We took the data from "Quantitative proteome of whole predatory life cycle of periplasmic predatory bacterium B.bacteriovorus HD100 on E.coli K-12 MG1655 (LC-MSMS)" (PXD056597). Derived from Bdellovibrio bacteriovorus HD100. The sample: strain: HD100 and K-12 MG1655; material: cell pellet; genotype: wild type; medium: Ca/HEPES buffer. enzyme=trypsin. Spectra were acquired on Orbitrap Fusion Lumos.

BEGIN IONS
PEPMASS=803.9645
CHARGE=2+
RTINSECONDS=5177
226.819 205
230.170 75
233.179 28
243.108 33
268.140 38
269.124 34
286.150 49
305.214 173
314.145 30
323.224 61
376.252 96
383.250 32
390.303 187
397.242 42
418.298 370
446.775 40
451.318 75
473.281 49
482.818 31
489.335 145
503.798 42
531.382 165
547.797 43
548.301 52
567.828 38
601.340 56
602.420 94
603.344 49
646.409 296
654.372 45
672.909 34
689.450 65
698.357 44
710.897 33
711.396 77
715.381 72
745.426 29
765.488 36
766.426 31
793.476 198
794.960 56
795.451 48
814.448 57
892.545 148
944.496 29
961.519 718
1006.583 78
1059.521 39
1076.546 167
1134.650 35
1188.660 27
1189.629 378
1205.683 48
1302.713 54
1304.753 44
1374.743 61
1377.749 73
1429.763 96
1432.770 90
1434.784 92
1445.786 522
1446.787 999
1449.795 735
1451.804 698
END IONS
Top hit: [TMTpro]-ILDFVNQAVQR (0.99)
Modified residues: a TMTpro tag on the N-terminus | Calculated mass: 1605.9163 Da | Error: -1.2 ppm | Share of listed intensity explained: 41% | Backbone bonds with an ion: 9 of 10 | From protein: Glutamine-dependent NAD(+) synthetase (nadE, Q6MGT5) | Location: 22-32 | Measured neutral mass: 1605.914 Da | Order not shown by the fragments: Q10-R11
Fragment annotation:
473.281  y4
601.340  y5
715.381  y6
814.448  y7
961.519  y8
1076.546  y9
1189.629  y10
418.298  b1
531.382  b2
646.409  b3
793.476  b4
892.545  b5
1006.583  b6
1134.650  b7
1205.683  b8
1304.753  b9
286.150  y2-NH3
698.357  y6-NH3
944.496  y8-NH3
1059.521  y9-NH3
1188.660  b8-NH3
390.303  a1
794.960  prec-H2O^2
795.451  prec-NH3^2
314.145  internal NQA
305.214  whole tag